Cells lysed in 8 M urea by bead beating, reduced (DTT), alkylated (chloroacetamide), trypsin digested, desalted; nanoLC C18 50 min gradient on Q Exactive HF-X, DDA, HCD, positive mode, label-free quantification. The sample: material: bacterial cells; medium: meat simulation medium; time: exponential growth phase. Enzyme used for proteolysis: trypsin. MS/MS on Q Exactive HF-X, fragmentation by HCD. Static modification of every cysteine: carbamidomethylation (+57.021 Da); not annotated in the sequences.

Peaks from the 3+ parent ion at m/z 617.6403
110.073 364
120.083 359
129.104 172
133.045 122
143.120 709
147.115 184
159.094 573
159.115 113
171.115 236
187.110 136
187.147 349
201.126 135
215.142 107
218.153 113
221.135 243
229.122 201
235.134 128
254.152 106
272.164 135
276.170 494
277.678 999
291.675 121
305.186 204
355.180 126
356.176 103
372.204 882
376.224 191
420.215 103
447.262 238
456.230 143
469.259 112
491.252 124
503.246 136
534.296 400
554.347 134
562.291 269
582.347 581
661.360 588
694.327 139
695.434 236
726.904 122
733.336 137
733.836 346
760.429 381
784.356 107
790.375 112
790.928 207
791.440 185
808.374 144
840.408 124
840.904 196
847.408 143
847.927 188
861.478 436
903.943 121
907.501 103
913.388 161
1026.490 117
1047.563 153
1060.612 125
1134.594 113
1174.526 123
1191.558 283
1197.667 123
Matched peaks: 276.170 [y2 +TR] | 784.356 [y6] | 1026.490 [y8 +IE] | 733.836 [y12++] | 790.375 [y13++ +I] | 840.904 [y14++ +T] | 171.115 [b2 +GI] | 272.164 [b3 +T] | 254.152 [b3-H2O] | 143.120 [a2] | 110.073 [H immonium]
Candidate: GITIN(+0.98)TSHIEYETDTR (moderate, 80%); alternatively another sequence or form (very low, 20%)